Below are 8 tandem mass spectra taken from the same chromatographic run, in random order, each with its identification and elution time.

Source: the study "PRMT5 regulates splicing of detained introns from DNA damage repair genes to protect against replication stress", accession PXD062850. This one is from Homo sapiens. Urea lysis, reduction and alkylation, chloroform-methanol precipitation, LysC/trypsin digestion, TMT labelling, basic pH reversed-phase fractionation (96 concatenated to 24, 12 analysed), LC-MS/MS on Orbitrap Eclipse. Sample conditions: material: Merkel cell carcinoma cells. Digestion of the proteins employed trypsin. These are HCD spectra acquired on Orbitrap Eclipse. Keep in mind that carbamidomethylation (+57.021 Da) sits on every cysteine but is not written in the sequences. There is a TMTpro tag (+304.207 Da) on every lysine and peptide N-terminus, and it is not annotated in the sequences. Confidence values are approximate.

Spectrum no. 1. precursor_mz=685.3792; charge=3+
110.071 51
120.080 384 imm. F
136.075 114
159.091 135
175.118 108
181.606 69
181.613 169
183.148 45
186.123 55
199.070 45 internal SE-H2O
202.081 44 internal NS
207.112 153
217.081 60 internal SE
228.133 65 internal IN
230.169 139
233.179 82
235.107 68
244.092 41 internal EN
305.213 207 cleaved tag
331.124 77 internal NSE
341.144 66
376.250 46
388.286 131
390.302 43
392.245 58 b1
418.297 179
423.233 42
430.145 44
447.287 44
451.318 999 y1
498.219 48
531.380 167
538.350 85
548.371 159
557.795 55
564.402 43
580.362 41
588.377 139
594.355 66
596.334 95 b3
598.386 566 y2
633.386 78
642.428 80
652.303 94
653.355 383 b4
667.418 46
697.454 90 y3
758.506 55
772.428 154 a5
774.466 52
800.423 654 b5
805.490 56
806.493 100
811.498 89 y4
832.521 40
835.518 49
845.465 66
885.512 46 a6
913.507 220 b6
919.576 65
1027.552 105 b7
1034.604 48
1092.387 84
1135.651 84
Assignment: SGFGFINSENVFK [99%]
RT: 62.1 min

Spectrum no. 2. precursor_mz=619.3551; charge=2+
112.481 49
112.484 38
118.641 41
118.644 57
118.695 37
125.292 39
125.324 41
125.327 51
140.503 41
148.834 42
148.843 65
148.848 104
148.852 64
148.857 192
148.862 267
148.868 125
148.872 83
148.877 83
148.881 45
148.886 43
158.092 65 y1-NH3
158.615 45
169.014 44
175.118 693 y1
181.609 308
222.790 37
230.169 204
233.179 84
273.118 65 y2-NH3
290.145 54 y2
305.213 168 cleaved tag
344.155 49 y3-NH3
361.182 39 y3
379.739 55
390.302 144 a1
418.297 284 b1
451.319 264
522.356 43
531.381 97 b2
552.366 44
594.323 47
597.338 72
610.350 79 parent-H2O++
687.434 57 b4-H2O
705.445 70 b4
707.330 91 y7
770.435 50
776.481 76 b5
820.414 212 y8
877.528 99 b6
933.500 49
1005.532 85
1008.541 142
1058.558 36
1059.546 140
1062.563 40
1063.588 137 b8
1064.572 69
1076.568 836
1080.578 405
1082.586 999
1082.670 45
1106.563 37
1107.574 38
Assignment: ILSSATADR [99%]
RT: 13.3 min

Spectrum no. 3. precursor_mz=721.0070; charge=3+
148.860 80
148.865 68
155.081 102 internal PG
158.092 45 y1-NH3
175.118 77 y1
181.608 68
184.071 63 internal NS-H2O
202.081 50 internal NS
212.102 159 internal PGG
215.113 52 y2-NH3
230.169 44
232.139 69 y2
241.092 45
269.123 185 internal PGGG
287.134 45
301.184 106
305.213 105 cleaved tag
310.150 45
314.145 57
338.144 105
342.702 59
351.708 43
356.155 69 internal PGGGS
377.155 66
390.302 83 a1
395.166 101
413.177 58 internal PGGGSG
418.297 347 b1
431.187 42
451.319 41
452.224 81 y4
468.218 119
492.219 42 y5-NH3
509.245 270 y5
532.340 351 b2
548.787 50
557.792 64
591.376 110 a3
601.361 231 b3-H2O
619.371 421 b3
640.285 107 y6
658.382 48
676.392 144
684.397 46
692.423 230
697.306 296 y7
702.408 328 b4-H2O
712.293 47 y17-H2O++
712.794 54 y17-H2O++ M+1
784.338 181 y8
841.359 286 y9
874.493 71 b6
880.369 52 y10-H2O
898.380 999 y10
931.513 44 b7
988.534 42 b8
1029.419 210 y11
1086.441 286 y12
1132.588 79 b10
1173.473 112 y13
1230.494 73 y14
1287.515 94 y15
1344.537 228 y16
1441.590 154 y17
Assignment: LNSTPGGGSGMGGSGMGGYGR [99%]
RT: 12.9 min

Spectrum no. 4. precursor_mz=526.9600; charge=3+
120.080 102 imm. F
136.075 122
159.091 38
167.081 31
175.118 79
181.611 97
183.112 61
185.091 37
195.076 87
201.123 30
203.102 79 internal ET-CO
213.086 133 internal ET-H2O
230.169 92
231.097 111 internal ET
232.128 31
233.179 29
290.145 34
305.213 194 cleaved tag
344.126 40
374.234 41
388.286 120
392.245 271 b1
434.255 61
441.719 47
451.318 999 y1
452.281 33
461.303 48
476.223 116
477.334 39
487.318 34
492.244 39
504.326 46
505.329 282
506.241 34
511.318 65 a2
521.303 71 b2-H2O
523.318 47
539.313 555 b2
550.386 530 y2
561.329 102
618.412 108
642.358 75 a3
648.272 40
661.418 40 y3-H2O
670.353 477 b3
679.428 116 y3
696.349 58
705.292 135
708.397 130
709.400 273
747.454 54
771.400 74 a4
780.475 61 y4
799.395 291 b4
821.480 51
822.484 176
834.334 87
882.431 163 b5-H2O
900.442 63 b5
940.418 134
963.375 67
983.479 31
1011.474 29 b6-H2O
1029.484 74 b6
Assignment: SFMETEVK [99%]
RT: 24.9 min

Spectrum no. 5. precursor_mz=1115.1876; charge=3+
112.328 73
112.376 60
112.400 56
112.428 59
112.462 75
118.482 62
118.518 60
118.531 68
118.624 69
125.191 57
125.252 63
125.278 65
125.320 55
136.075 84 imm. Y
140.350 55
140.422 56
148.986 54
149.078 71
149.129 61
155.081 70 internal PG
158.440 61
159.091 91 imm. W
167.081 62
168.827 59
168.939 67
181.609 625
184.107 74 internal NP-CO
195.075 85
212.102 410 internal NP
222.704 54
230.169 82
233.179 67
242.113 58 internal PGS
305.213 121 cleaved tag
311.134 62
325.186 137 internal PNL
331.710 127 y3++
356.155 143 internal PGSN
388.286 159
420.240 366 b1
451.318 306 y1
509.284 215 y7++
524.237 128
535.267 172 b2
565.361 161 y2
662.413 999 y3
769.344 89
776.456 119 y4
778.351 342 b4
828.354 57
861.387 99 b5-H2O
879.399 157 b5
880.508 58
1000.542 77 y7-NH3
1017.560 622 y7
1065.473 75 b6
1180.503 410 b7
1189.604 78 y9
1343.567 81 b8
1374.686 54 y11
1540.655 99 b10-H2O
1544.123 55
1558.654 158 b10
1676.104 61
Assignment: N(deam)DQDTWDYTNPNLSGQGDPGSNPNK [99%]
RT: 23.8 min

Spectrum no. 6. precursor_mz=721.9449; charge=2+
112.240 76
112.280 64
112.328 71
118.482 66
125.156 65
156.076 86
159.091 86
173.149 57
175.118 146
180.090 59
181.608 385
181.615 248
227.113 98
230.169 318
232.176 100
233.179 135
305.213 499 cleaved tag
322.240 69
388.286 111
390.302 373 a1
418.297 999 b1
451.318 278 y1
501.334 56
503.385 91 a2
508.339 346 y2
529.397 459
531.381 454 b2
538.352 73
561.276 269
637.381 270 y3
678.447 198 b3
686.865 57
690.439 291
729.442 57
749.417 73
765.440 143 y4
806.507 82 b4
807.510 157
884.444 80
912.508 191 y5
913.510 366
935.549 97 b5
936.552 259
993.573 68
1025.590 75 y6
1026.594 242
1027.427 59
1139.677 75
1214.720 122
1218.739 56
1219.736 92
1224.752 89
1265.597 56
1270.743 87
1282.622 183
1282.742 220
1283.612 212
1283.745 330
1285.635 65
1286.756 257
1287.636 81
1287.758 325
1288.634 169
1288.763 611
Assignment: LIFQEGK [99%]
RT: 34.6 min

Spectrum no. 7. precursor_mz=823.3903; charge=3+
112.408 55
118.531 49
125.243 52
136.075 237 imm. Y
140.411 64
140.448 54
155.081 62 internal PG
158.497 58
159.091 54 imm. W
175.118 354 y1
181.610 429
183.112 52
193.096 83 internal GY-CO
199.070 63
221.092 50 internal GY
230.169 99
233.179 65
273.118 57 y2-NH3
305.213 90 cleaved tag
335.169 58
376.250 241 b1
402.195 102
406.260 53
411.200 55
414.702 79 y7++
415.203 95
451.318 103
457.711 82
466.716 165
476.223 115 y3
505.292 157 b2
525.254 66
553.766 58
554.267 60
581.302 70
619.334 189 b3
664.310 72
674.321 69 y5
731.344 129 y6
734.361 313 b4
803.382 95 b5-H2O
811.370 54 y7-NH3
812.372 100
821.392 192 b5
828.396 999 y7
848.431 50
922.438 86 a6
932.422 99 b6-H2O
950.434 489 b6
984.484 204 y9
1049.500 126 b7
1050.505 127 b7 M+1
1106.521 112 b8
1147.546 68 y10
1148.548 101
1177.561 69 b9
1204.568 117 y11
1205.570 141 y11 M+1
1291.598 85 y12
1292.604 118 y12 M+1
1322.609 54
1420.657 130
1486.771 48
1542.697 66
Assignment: AENN(deam)SEVGASGYGVPGPTWDR [98%]
RT: 24.4 min

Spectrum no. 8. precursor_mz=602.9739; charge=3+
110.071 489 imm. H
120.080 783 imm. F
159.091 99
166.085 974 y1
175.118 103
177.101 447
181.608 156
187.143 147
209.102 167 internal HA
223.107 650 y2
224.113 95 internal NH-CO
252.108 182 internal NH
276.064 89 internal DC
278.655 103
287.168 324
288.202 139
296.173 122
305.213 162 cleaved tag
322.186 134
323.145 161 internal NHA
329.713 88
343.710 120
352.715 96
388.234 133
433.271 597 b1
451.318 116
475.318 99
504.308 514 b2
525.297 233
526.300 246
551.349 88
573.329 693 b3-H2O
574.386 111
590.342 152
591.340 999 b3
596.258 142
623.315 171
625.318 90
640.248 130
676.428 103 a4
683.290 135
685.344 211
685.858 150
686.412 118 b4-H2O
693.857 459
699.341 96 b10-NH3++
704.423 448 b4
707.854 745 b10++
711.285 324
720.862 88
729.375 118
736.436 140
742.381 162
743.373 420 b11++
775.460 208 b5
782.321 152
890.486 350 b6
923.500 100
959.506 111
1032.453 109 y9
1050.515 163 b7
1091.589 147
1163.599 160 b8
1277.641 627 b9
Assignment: QASLADCLNHAVGF [99%]
RT: 48.5 min